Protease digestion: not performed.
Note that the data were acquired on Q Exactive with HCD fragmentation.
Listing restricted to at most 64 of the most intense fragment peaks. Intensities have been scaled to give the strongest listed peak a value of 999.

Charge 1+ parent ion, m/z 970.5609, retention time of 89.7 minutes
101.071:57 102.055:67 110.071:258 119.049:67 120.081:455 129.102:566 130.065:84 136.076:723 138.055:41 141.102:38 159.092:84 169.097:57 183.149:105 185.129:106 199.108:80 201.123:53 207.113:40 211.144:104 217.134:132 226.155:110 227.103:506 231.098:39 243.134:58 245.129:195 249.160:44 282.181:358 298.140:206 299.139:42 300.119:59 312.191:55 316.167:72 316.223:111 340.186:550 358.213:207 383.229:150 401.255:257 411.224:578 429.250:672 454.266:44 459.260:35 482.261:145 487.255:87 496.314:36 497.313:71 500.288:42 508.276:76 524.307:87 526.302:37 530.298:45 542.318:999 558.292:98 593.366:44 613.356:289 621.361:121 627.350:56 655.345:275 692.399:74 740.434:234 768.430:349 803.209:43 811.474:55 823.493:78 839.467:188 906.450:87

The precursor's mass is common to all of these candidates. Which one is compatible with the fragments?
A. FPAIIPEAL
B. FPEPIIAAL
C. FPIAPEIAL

Answer: C
For the b and y ions, the match counts are 7 for A, 4 for B and 11 for C.

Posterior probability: 99%
Peak assignments:
102.055: immonium E
120.081: immonium F
185.129: y2-18
217.134: a2
245.129: b2
282.181: internal-PIA
298.140: internal-APE
316.223: y3
340.186: internal-PEI
358.213: b3
401.255: a4
411.224: internal-IAPE
429.250: b4
508.276: internal-PIAPE
524.307: y5-18
526.302: b5
542.318: y5
613.356: y6
621.361: internal-PIAPEI
627.350: a6
655.345: b6
740.434: a7
768.430: b7
811.474: a8
823.493: y8
839.467: b8